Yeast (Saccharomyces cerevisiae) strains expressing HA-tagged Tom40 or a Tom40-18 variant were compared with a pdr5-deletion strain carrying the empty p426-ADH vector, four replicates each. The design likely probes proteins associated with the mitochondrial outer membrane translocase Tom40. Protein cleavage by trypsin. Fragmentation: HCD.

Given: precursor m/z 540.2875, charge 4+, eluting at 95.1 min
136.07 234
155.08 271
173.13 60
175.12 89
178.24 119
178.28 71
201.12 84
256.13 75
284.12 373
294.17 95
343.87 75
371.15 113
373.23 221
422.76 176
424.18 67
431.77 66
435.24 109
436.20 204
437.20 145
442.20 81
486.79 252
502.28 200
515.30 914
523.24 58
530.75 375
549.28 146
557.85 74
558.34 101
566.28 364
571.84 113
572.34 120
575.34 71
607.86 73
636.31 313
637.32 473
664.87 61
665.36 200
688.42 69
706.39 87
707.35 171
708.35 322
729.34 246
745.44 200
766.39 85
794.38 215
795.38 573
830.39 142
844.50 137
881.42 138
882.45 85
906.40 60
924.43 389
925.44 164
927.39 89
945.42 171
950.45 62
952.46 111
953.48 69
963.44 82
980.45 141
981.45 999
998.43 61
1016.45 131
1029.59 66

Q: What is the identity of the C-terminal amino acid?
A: R, arginine.

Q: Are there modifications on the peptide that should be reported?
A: Yes, record oxidation on M17.

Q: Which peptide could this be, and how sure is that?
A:
1) HRPIALGVQGLADTYMM[+15.9949]LR (95%)

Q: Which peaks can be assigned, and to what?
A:
* 175.12 = y1
* 435.24 = y3
* 566.28 = y4
* 729.34 = y5
* 830.39 = y6
* 945.42 = y7
* 1016.45 = y8
* 707.35 = y12++
* 294.17 = b2
* 575.34 = b5
* 688.42 = b6
* 745.44 = b7
* 373.23 = b7++
* 844.50 = b8
* 422.76 = b8++
* 486.79 = b9++
* 1029.59 = b10
* 515.30 = b10++
* 343.87 = b10+++
* 571.84 = b11++
* 664.87 = b13++
* 502.28 = y4-CH4SO
* 766.39 = y6-CH4SO
* 881.42 = y7-CH4SO
* 927.39 = y7-H2O
* 998.43 = y8-H2O
* 706.39 = b14-H2O++
* 136.07 = imm. Y
* 572.34 = b11++ 13C

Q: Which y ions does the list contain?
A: y1, y3, y4, y5, y6, y7, y8 and y12.

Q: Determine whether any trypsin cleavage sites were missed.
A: It has none.